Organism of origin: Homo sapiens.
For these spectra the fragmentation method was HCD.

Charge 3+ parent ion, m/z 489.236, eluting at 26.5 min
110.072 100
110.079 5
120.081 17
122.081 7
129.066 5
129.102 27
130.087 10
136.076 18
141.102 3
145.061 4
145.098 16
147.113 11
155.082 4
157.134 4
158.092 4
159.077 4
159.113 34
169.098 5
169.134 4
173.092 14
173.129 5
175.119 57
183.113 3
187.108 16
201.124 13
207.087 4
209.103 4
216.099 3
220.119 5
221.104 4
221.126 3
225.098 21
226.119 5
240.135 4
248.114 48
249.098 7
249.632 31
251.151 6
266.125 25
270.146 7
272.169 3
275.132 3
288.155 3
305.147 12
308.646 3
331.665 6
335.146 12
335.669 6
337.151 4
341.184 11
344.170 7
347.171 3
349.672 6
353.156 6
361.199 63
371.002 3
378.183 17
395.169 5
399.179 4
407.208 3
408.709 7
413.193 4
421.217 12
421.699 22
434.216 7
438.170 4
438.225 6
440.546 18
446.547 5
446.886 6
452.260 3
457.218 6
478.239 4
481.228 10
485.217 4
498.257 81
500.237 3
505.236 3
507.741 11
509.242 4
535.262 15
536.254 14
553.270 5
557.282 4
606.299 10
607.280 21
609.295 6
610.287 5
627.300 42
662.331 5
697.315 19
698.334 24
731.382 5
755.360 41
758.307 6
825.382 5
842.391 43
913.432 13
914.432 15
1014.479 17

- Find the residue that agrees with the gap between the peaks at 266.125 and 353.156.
  Gap 87.031: serine (S), residue mass 87.032.

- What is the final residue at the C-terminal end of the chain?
  R, arginine.

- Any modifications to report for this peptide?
  No, none to report.

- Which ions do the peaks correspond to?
  175.119 -> y1, 361.199 -> y2, 498.257 -> y3, 249.632 -> y3^2+, 627.300 -> y4, 698.334 -> y5, 349.672 -> y5^2+, 755.360 -> y6, 378.183 -> y6^2+, 842.391 -> y7, 421.699 -> y7^2+, 913.432 -> y8, 457.218 -> y8^2+, 1014.479 -> y9, 507.741 -> y9^2+, 557.282 -> y10^2+, 446.547 -> y12^3+, 129.066 -> b2, 266.125 -> b3, 353.156 -> b4, 553.270 -> b6, 158.092 -> y1-NH3, 344.170 -> y2-NH3, 481.228 -> y3-NH3, 609.295 -> y4-H2O, 305.147 -> y4-H2O^2+, 248.114 -> b3-H2O, 335.146 -> b4-H2O, 434.216 -> b5-H2O, 535.262 -> b6-H2O, 606.299 -> b7-H2O, 347.171 -> b8-H2O^2+, 145.061 -> SG internal, 145.098 -> TA-CO internal, 155.082 -> TA-H2O internal, 159.077 -> AS internal, 159.113 -> SV-CO internal, 169.098 -> SV-H2O internal, 173.092 -> TA internal, 173.129 -> VT-CO internal, 183.113 -> VT-H2O internal, 187.108 -> SV internal, 201.124 -> VT internal, 207.087 -> HS-H2O internal, 209.103 -> AH internal, 216.099 -> ASG internal, 225.098 -> HS internal, 270.146 -> SVT-H2O internal, 288.155 -> SVT internal, 395.169 -> GAEH internal, 110.072 -> immonium H, 446.886 -> y12^3+ iso1, 914.432 -> y8 iso1

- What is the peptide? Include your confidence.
  GAHSVTASGAEHWR
Match probability: 99%